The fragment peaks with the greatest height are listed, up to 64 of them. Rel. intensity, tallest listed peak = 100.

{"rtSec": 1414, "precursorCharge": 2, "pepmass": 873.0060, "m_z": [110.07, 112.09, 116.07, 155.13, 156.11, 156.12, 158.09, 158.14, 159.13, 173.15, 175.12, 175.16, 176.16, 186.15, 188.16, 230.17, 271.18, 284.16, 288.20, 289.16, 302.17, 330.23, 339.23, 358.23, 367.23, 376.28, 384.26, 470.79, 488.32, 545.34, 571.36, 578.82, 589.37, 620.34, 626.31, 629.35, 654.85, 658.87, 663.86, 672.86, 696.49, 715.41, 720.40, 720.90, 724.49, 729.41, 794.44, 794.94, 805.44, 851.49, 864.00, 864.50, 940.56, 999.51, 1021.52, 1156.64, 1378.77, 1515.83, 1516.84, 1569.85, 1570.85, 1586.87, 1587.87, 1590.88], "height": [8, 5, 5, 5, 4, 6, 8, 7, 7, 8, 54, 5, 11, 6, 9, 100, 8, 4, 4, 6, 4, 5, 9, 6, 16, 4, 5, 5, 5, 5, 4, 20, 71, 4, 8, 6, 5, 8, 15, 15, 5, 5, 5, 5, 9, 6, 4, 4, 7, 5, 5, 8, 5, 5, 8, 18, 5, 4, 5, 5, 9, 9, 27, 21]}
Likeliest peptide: (+229.16)-HK(+229.16)SETDTSLIR (99%)
Modifications: a TMT 6/10/11-plex tag on the N-terminus and a TMT 6/10/11-plex tag on K2; Formula: C69[13C]8H131N19[15N]2O24; Calculated monoisotopic mass: 1743.9885 Da; Mass error: +5.1 ppm; Explained intensity: 66%; Backbone bonds with an ion: 8 of 10; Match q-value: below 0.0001; Source protein: T-complex protein 1 subunit zeta (Cct6a, P80317); Location: 198-208; Taxon: Mus musculus; Order not fixed by the main ion series: S3-E4, T5-D6
Labelled peaks: [(110.07, "imm(H)"), (112.09, "imm(R-NH3)"), (158.09, "y1-NH3"), (175.12, "y1"), (230.17, "intact tag"), (271.18, "y2-NH3"), (284.16, "internal TSL-H2O"), (288.20, "y2"), (302.17, "internal TSL"), (339.23, "a1"), (367.23, "b1"), (384.26, "y3-NH3"), (488.32, "y4"), (571.36, "y5-H2O"), (578.82, "b6²⁺"), (589.37, "y5"), (620.34, "b7-H2O²⁺"), (629.35, "b7²⁺"), (663.86, "b8-H2O²⁺"), (672.86, "b8²⁺"), (696.49, "a2"), (720.40, "b9-H2O²⁺"), (720.90, "b9-H2O²⁺ isotope"), (724.49, "b2"), (729.41, "b9²⁺"), (805.44, "y7"), (864.00, "parent-H2O²⁺"), (864.50, "parent-NH3²⁺"), (940.56, "b4"), (1021.52, "y9"), (1156.64, "b6"), (1378.77, "y10")]

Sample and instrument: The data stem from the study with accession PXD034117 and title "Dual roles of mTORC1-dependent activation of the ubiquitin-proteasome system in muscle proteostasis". The material is from Mus musculus. Sample details: material: skeletal muscle. Enzymatic digestion was performed using trypsin. These spectra were measured on Q Exactive HF.